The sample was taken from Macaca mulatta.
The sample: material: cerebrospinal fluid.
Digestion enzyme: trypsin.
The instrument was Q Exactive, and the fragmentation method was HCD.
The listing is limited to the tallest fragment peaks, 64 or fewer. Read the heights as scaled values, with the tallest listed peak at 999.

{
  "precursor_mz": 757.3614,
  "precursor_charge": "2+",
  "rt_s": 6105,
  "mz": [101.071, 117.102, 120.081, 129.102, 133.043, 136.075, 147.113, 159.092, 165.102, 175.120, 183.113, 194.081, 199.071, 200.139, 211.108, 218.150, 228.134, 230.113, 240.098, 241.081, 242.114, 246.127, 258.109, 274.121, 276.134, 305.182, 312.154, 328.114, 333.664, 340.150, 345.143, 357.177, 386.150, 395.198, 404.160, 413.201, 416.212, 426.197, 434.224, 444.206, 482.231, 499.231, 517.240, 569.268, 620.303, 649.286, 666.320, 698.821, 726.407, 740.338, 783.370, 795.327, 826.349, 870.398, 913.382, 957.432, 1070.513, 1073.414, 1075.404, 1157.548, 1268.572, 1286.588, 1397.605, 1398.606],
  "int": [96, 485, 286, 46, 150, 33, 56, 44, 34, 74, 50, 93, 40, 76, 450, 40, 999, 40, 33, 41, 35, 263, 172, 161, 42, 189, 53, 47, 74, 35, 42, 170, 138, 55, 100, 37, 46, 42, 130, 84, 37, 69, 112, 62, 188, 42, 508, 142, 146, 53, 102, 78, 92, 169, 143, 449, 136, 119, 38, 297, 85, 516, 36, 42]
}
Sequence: VQESLSSYWESAK
Posterior probability: 0.99
PTMs: none; Molecular formula: C67H100N16O24; Monoisotopic mass: 1512.7096 Da; Precursor mass error: -0.9 ppm; Backbone bonds with an ion: 11 of 12; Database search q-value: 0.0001; Order not fixed by the main ion series: V1-Q2
Assigned peaks: 101.07 -> immonium Q, 129.10 -> y1-H2O, 136.08 -> immonium Y, 147.11 -> y1, 159.09 -> immonium W, 200.14 -> a2, 211.11 -> b2-NH3, 218.15 -> y2, 228.13 -> b2, 230.11 -> internal QE-CO, 240.10 -> internal QE-H2O, 258.11 -> internal QE, 305.18 -> y3, 340.15 -> b3-NH3, 345.14 -> internal QES, 357.18 -> b3, 416.21 -> y4-H2O, 426.20 -> b4-H2O, 434.22 -> y4, 444.21 -> b4, 620.30 -> y5, 698.82 -> y12-H2O 2+, 783.37 -> y6, 870.40 -> y7, 957.43 -> y8, 1070.51 -> y9, 1157.55 -> y10, 1268.57 -> y11-H2O, 1286.59 -> y11